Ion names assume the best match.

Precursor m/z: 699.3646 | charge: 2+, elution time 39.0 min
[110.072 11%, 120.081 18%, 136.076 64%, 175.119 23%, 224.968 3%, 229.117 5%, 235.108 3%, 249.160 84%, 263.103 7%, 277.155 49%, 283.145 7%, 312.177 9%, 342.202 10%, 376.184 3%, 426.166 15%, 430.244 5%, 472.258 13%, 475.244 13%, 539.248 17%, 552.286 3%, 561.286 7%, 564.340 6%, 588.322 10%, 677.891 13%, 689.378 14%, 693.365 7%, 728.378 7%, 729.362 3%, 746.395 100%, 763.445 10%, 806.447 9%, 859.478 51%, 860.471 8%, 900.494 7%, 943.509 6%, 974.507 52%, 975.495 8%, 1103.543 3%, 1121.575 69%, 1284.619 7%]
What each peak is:
- 175.12: y1 +R
- 312.18: y2 +H
- 475.24: y3 +Y
- 588.32: y4 +L
- 689.38: y5 +T
- 746.40: y6 +G
- 859.48: y7 +I
- 430.24: y7++
- 974.51: y8 +D
- 1121.58: y9 +F
- 561.29: y9++
- 1284.62: y10 +Y
- 277.16: b2 +LY
- 539.25: b4 +FD
- 728.38: y6-H2O
- 729.36: y6-NH3
- 1103.54: y9-H2O
- 552.29: y9-H2O++
- 249.16: a2
- 229.12: DI internal
- 235.11: FD-CO internal
- 263.10: FD internal
- 376.18: FDI internal
- 426.17: YFD internal
- 110.07: H immonium
- 120.08: F immonium
- 136.08: Y immonium
Peptide call: LYFDIGTLYHR (confidence 99%)
Calculated mass: 1396.7139 Da | Mass error: +0.5 ppm | Explained intensity: 86% | Precursor neutral mass: 1396.715 Da | Order taken from the database: none

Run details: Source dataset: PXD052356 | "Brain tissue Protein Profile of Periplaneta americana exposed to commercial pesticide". Sample origin: Periplaneta americana. Proteome of brain tissue from American cockroaches killed by exposure to a commercial pesticide (Laxman Rekha) was profiled to identify proteins expressed under pesticide stress. A single pooled brain lysate from treated insects was analysed. Experimental condition: material: brain tissue; treatment: commercial pesticide (Laxman Rekha). Peptides were generated by digestion with trypsin. The instrument was Q Exactive, and the fragmentation method was HCD.